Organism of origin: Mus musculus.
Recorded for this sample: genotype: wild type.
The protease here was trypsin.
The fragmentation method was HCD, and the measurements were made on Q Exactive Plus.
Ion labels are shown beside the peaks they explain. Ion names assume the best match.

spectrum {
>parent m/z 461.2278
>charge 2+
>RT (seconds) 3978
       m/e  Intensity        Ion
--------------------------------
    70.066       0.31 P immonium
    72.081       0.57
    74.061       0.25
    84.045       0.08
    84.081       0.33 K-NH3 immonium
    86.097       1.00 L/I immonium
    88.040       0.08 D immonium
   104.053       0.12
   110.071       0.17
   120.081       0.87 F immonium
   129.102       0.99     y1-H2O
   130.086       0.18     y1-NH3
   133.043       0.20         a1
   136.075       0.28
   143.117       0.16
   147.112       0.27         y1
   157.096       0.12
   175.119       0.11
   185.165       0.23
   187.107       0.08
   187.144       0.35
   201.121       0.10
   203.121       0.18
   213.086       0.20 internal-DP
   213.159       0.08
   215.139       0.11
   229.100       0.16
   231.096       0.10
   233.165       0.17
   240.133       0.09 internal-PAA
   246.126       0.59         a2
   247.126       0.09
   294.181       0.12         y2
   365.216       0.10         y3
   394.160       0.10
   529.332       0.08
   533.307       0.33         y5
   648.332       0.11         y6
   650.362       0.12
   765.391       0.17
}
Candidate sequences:
1. C[Carbamidomethyl]LDPAAFK (probable)
Calculated monoisotopic mass: 920.4426 Da
Precursor error: -1.7 ppm
Observed mass: 920.441 Da
Peptide ends: one end was not made by the enzyme